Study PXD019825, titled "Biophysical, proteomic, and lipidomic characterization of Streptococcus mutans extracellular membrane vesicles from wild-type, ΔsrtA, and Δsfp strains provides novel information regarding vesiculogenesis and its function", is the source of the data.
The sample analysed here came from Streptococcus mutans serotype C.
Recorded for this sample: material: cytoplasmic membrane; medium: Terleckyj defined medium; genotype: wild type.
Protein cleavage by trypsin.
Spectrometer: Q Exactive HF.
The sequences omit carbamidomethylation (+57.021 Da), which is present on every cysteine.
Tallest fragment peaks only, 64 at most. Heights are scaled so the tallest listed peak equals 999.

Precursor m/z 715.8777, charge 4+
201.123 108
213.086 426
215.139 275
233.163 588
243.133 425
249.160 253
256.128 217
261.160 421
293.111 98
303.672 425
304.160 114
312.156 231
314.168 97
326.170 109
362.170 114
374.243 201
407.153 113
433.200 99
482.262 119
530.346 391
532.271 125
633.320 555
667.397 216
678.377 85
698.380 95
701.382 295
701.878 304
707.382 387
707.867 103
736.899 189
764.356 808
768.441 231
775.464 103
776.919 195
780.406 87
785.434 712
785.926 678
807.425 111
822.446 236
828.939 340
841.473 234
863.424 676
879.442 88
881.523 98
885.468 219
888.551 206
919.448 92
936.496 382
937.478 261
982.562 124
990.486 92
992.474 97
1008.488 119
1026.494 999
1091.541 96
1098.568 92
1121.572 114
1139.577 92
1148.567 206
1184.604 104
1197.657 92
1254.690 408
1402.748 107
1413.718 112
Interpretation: unidentified
Measured neutral mass: 2859.482 Da
Several fragments fit a peptide of similar m/z: IEAPAPVESNIYVMTVEER/3 at m/z 716.36, with 243.133 [b2+], 304.160 [y2+], 482.262 [b5+], 532.271 [y4+], 633.320 [y5+], 678.377 [b7+], 764.356 [y6+], 807.425 [b8+], 863.424 [y7+], 1026.494 [y8+], 1139.577 [y9+]